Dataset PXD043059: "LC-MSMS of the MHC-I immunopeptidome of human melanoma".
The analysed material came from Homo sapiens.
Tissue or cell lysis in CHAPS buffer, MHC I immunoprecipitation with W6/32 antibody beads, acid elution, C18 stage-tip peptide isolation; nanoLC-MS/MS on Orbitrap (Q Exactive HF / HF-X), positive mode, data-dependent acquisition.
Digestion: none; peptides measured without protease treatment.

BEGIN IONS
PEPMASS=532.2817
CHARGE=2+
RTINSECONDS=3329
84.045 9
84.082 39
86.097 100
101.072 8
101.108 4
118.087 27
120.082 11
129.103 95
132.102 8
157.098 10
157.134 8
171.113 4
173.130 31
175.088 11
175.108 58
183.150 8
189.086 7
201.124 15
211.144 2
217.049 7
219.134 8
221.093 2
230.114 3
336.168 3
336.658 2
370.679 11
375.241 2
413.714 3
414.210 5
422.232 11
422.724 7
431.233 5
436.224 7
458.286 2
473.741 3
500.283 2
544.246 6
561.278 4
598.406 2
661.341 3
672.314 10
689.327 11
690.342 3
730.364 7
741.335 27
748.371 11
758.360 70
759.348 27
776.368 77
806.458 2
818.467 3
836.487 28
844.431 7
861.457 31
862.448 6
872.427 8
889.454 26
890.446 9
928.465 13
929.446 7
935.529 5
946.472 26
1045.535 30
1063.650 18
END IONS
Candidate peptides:
#1 QERFQSLGV (0.99)
Modifications: none | Chemical formula: C46H74N14O15 | Error: +2.9 ppm | Share of listed intensity explained: 60% | Bond coverage: 6 of 8 | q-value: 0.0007 | Species: Homo sapiens | Neutral mass: 1062.549 Da
Peaks accounted for:
- E-H2O immonium, 84.05
- L/I immonium, 86.10
- a1, 101.07
- y1, 118.09
- F immonium, 120.08
- y2-H2O, 157.10
- internal LG, 171.11
- internal SL-CO, 173.13
- y2, 175.11
- internal SL, 201.12
- a2, 230.11
- b5-H2O++, 336.17
- b5-NH3++, 336.66
- b3, 414.21
- b7-H2O++, 436.22
- b8++, 473.74
- b4-NH3, 544.25
- b4, 561.28
- b5-NH3, 672.31
- a6, 748.37
- b6-H2O, 758.36
- b6-NH3, 759.35
- b6, 776.37
- y7, 806.46
- a7, 861.46
- b7-NH3, 872.43
- b7, 889.45
- b8-H2O, 928.47
- b8-NH3, 929.45
- b8, 946.47